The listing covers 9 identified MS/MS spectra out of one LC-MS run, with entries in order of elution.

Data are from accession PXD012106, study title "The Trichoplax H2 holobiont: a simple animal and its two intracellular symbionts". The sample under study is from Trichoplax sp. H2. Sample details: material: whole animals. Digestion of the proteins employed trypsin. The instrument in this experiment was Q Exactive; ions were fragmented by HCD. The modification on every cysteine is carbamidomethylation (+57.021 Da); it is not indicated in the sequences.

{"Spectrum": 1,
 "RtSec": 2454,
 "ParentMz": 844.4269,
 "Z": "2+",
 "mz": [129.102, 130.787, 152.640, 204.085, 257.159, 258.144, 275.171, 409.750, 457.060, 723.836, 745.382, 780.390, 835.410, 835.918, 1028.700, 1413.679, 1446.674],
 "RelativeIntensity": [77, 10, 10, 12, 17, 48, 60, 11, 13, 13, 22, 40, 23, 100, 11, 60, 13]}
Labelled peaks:
275.171 → y_2 +QK
745.382 → y_6
1446.674 → y_12
723.836 → y_12++
780.390 → y_13++ +I
1413.679 → b_12
129.102 → y_1-H2O
257.159 → y_2-H2O
258.144 → y_2-NH3
835.410 → p-H2O++
835.918 → p-NH3++
Putative IDs: {"KIEEEGKELNQDQK": "fairly confident"}
Modifications: none
Calculated monoisotopic mass: 1686.8424 Da

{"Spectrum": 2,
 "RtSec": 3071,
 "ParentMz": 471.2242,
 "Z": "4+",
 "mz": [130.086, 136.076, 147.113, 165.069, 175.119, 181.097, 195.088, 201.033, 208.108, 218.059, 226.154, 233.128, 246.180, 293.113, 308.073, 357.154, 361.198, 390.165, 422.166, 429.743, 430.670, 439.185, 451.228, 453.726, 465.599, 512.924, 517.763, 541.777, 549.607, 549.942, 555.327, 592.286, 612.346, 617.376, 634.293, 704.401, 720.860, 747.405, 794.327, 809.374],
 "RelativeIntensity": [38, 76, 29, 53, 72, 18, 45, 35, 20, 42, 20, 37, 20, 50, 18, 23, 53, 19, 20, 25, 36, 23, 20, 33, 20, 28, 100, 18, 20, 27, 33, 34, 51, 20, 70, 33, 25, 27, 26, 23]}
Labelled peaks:
147.113 → y_1 +K
246.180 → y_2 +V
809.374 → y_6
517.763 → y_8++ +PK
512.924 → y_12+++
218.059 → b_2 +GC
130.086 → y_1-NH3
390.165 → int. PYE
136.076 → immonium Y
Putative IDs: {"GCQPYEIPKCEHHVK": "fairly confident"}
Modifications: only the fixed ones
Calculated monoisotopic mass: 1880.8662 Da
Likely interfering peptide: RALVDGPSTNVKR (3+), giving y_1 175.119, b_5 555.327, b_6 612.346, y_5 617.376, y_6 704.401

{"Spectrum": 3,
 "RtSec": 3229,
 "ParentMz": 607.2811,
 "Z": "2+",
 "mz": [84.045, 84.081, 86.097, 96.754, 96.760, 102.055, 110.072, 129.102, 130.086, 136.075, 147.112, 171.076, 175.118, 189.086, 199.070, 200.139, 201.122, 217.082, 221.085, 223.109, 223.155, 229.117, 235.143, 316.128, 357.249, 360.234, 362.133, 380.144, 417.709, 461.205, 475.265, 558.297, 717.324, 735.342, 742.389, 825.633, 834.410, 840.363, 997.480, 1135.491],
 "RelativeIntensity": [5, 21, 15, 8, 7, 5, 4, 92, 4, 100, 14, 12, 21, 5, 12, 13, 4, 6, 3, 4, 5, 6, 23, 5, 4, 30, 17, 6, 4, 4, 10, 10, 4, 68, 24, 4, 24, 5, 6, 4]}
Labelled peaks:
175.118 → y_1 +R
360.234 → y_3 +GK
475.265 → y_4 +D
735.342 → y_6 +EM
834.410 → y_7 +V
417.709 → y_7++
997.480 → y_8 +Y
217.082 → b_2 +ES
380.144 → b_3 +Y
199.070 → b_2-H2O
362.133 → b_3-H2O
461.205 → b_4-H2O
102.055 → a_1
189.086 → a_2
201.122 → int. VE-CO
229.117 → int. VE
84.045 → immonium E-H2O
84.081 → immonium K-NH3
136.075 → immonium Y
Putative IDs: {"ESYVEMDGKR": "confident"}
Modifications: none
Calculated monoisotopic mass: 1212.5445 Da

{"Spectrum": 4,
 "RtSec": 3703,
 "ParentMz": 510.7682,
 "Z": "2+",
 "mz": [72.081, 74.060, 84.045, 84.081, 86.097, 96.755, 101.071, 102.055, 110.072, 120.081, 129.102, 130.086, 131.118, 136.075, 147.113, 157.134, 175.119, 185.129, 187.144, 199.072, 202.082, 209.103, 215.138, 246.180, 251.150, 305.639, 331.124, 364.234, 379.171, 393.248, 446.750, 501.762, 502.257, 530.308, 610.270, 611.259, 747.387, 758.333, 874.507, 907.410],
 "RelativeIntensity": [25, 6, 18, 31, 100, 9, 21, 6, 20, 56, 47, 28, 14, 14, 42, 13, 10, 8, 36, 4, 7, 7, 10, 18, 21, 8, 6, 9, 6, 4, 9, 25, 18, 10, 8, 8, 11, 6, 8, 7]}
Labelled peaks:
147.113 → y_1 +K
246.180 → y_2 +V
393.248 → y_3 +F
530.308 → y_4 +H
129.102 → y_1-H2O
130.086 → y_1-NH3
199.072 → b_2-NH3
610.270 → b_5-H2O
611.259 → b_5-NH3
305.639 → b_5-H2O++
758.333 → b_6-NH3
379.171 → b_6-H2O++
101.071 → a_1
501.762 → p-H2O++
502.257 → p-NH3++
72.081 → immonium V
84.045 → immonium Q-NH3
84.081 → immonium K-NH3
110.072 → immonium H
120.081 → immonium F
Putative IDs: {"QSFQHFVK": "confident"}
Modifications: none
Calculated monoisotopic mass: 1019.5189 Da

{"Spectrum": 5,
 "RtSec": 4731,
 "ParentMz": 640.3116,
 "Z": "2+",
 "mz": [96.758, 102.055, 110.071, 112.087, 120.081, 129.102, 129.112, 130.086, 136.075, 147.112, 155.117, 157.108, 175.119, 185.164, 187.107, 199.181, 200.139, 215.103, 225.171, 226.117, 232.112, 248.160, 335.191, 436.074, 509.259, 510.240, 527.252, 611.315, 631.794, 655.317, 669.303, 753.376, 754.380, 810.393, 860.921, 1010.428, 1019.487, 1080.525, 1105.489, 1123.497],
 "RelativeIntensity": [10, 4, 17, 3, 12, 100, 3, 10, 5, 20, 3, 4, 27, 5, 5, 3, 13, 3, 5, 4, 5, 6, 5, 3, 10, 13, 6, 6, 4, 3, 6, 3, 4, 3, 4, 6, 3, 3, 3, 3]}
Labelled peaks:
175.119 → y_1 +R
669.303 → y_5
1010.428 → y_8 +PED
1123.497 → y_9 +L
611.315 → b_5
1105.489 → b_9
157.108 → y_1-H2O
129.112 → a_1
631.794 → p-NH3++
102.055 → immonium E
112.087 → immonium R-NH3
136.075 → immonium Y
Putative IDs: {"RLPEDEYMAR": "fairly confident"}
Modifications: none
Calculated monoisotopic mass: 1278.6027 Da

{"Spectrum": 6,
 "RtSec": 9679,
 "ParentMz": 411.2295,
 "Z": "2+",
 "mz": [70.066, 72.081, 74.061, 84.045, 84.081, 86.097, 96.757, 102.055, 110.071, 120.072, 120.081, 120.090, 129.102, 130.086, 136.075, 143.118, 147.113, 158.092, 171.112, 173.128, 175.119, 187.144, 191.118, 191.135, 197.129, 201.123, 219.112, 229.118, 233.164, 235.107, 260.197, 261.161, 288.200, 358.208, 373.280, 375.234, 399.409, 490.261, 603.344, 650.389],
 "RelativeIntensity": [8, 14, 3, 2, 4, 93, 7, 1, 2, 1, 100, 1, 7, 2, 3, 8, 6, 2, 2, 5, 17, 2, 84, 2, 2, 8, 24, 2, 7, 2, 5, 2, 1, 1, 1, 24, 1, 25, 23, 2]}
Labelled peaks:
175.119 → y_1 +R
288.200 → y_2 +L
375.234 → y_3 +S
490.261 → y_4 +D
603.344 → y_5 +L
219.112 → b_2 +AF
158.092 → y_1-NH3
358.208 → y_3-NH3
191.118 → a_2
173.128 → int. SL-CO
201.123 → int. SL
229.118 → int. LD
233.164 → int. FL-CO
261.161 → int. FL
86.097 → immonium L/I
120.081 → immonium F
Putative IDs: {"AFLDSLR": "confident"}
Modifications: none
Calculated monoisotopic mass: 820.4443 Da

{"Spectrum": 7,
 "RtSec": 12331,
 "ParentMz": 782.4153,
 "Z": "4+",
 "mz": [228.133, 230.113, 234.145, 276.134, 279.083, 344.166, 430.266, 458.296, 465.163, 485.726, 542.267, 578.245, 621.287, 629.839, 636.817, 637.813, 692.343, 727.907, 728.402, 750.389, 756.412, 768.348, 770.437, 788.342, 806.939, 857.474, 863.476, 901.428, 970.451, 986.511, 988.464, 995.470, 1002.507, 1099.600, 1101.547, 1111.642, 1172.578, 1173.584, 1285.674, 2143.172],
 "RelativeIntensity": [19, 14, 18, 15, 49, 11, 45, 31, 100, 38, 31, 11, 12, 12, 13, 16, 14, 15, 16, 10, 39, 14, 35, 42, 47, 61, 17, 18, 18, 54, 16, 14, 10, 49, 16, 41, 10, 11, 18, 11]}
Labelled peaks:
234.145 → y_2 +SK
430.266 → y_4 +PV
1111.642 → y_10
629.839 → y_11++ +M[Oxidation]
727.907 → y_13++ +PV
756.412 → y_14++ +G
806.939 → y_15++ +T
863.476 → y_16++ +L
750.389 → y_29++++
788.342 → b_8
901.428 → b_9 +L
988.464 → b_10 +S
1101.547 → b_11 +L
1172.578 → b_12 +A
770.437 → y_7-NH3
970.451 → b_10-H2O
485.726 → b_10-H2O++
542.267 → b_11-H2O++
692.343 → b_14-H2O++
228.133 → int. VQ
230.113 → int. TQ
344.166 → int. PVM[Oxidation]
728.402 → y_13++ M+1
1173.584 → b_12 M+1
Putative IDs: {"KGDSEAAELSLATQLTGPVM[Oxidation]PVQQTKPVSK": "fairly confident"}
Modifications: oxidation on M20
Calculated monoisotopic mass: 3125.6278 Da

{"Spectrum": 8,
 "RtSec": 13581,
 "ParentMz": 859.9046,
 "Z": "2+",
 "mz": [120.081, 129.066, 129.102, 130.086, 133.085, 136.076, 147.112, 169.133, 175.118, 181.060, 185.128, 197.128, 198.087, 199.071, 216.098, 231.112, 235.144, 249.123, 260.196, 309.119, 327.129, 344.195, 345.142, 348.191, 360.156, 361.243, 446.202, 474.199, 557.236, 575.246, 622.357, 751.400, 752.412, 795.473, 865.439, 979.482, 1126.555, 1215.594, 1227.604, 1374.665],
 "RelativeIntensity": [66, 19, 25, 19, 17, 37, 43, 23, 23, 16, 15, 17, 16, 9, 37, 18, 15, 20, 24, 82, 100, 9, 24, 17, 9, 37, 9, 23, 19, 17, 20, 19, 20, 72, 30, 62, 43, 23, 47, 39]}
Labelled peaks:
147.112 → y_1 +K
260.196 → y_2 +L
361.243 → y_3 +T
622.357 → y_5 +NF
751.400 → y_6 +E
865.439 → y_7 +N
979.482 → y_8 +N
1126.555 → y_9 +F
1227.604 → y_10 +T
1374.665 → y_11 +F
345.142 → b_3 +ESQ
129.102 → y_1-H2O
130.086 → y_1-NH3
199.071 → b_2-H2O
327.129 → b_3-H2O
474.199 → b_4-H2O
575.246 → b_5-H2O
198.087 → int. SQ-H2O
216.098 → int. SQ
231.112 → int. FT-H2O
249.123 → int. FT
120.081 → immonium F
Putative IDs: {"ESQFTFNNENFTLK": "confident"}
Modifications: none
Calculated monoisotopic mass: 1717.7948 Da

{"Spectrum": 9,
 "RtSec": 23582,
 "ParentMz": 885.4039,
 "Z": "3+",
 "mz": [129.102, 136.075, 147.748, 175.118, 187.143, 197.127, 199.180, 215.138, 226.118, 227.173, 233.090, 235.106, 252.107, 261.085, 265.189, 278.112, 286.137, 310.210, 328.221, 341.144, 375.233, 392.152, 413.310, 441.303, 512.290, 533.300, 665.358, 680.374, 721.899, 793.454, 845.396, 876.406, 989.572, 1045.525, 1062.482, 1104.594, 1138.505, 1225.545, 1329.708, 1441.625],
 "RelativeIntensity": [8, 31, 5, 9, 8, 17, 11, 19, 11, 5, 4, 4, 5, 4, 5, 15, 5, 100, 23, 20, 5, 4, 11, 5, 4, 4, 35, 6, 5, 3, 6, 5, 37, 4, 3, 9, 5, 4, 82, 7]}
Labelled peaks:
175.118 → y_1 +R
375.233 → y_3 +SI
512.290 → y_4 +H
1062.482 → y_9
1225.545 → y_10 +Y
1441.625 → y_12 +TD
278.112 → b_2 +YN
392.152 → b_3 +N
261.085 → b_2-NH3
136.075 → immonium Y
Putative IDs: {"YNNPTAGFSFITDYGSNEYHSIR isolated at M+1": "fairly confident"}
Modifications: none
Calculated monoisotopic mass: 2652.1881 Da
Likely interfering peptide: ITIIPQDPVLFSGTLR (2+), giving b_2 215.138, b_3 328.221, b_4 441.303, y_5 533.300, y_7 793.454, y_9 989.572, y_10 1104.594, y_12 1329.708